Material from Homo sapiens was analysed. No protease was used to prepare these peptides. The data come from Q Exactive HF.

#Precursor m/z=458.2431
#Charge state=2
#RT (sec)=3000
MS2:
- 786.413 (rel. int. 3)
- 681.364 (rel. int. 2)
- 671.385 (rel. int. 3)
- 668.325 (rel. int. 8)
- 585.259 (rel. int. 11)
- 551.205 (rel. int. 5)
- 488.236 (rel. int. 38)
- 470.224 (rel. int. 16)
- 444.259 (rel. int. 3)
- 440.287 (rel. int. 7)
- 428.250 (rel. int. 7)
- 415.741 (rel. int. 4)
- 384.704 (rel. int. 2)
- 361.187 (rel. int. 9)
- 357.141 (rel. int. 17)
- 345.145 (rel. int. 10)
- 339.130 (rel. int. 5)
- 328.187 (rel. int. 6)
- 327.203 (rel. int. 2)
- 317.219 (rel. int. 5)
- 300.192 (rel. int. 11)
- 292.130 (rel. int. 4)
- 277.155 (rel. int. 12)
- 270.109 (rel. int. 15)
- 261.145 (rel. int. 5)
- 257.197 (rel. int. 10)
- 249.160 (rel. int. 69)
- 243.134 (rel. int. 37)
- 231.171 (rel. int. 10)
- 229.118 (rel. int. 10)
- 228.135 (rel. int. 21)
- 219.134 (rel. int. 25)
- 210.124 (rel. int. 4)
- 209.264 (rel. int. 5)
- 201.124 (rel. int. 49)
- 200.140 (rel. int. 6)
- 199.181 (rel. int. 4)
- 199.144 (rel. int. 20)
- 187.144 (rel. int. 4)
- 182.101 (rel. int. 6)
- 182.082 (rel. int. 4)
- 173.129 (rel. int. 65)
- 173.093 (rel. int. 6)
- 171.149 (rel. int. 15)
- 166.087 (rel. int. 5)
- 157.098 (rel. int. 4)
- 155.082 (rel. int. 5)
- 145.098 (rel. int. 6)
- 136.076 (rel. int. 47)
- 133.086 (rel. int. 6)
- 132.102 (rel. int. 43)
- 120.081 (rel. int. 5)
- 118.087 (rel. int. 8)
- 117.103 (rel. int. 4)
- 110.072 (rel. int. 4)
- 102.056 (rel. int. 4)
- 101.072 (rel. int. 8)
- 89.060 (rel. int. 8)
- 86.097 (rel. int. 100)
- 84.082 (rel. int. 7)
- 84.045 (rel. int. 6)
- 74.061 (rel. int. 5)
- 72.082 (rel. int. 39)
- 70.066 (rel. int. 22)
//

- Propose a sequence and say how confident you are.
  TVVQPGDSL (probable, 95%)

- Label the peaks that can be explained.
  70.066: imm(P); 72.082: imm(V); 74.061: a_1; 84.045: imm(Q-NH3); 86.097: imm(L/I); 101.072: imm(Q); 132.102: y_1; 155.082: PG internal; 171.149: VV-CO internal; 173.129: a_2; 199.144: VV internal; 200.140: VQ-CO internal; 201.124: b_2; 219.134: y_2; 228.135: VQ internal; 270.109: PGD internal; 300.192: b_3; 327.203: VVQ internal; 357.141: PGDS internal; 428.250: b_4; 470.224: y_5-H2O; 488.236: y_5